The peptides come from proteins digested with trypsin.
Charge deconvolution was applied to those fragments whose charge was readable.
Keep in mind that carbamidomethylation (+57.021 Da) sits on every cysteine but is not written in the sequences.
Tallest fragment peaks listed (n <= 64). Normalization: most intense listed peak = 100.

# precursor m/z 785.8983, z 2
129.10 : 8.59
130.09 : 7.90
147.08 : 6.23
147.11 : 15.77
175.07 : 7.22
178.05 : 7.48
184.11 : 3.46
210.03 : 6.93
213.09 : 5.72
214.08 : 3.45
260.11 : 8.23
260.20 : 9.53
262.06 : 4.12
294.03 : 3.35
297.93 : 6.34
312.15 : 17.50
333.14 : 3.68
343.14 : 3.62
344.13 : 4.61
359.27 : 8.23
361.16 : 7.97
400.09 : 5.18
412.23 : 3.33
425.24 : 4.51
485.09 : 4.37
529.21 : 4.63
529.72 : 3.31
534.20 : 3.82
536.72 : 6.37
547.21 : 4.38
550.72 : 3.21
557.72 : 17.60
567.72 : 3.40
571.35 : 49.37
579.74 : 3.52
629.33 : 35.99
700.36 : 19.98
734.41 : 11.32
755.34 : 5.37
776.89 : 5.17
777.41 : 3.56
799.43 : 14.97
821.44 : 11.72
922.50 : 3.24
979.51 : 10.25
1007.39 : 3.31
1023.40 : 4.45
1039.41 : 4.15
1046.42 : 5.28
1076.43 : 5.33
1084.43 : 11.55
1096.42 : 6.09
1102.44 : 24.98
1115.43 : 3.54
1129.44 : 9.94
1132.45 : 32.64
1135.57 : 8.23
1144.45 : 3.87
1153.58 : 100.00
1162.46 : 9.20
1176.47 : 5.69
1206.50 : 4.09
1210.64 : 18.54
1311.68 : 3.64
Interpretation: QMTPTNVVAPGEQAK 0.90
Formula: C66H111N19O23S
Monoisotopic mass: 1569.7821 Da
Observed mass: 1569.782 Da
Order taken from the database: Q1-M2, P4-V7, P10-A14
What each peak is: y1 147.11, y6 629.33, y7 700.36, y8 799.43, y12 1210.64, y13 1311.68, b2 260.11, b3 361.16, y1-18 129.10, y1-17 130.09, b3-18 343.14, b3-17 344.13, b7-17 755.34, p-18(2+) 776.89